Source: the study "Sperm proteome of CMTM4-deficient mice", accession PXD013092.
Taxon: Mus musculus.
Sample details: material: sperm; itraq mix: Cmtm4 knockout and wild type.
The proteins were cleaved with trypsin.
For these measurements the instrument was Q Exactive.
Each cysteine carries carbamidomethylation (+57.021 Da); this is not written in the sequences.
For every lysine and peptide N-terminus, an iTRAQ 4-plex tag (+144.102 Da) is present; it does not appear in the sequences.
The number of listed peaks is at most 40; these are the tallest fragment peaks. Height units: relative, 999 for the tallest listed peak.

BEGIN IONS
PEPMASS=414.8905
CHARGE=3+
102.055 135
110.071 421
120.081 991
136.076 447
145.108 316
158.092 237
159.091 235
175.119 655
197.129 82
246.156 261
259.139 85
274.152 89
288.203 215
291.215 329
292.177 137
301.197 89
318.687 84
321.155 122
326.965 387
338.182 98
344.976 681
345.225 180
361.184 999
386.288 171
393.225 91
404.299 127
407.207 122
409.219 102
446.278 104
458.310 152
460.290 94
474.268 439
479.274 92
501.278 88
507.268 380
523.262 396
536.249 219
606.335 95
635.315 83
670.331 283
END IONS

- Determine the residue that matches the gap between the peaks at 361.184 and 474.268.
  Spacing 113.084 -> leucine or isoleucine (L/I), residue mass 113.084.

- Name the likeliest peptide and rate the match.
  1) TDLVFGQYR, 0.99

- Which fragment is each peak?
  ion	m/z
Imm-F	120.081
Imm-Y	136.076
whole tag	145.108
y1-17	158.092
y1	175.119
b1	246.156
y2-17	321.155
y2	338.182
b2	361.184
parent-17^3	409.219
a3	446.278
b3	474.268
y4	523.262
y5	670.331

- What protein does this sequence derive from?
  2-oxoisovalerate dehydrogenase subunit alpha, mitochondrial (Bckdha, P50136), residues 148 to 156.

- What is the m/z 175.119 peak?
  The signal at m/z 175.119 corresponds to y1, namely the last residue (R), charge 1+.

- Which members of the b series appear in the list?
  b1, b2 and b3.

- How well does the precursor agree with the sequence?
  Calculated m/z 414.8915 implies an error of -2.4 ppm.